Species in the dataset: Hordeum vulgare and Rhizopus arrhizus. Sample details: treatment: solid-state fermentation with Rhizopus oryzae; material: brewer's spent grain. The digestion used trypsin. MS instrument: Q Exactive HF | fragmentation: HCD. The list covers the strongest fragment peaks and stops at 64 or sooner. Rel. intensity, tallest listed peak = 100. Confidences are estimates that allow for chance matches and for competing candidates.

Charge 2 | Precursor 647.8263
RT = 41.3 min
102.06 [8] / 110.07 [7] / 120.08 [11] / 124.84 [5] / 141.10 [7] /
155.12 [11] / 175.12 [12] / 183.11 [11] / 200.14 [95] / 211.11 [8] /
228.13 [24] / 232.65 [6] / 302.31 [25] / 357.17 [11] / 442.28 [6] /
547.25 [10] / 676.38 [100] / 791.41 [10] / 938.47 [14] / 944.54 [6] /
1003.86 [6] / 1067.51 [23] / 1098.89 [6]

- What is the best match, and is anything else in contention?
  NIEFDPGFISR
Match probability: 99%
Other contenders: nothing close

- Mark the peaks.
  676.38 -> y6, 200.14 -> a2, 228.13 -> b2, 1067.51 -> y9, 938.47 -> y8, 175.12 -> y1, 120.08 -> F immonium, 357.17 -> b3, 791.41 -> y7, 102.06 -> E immonium, 211.11 -> b2-NH3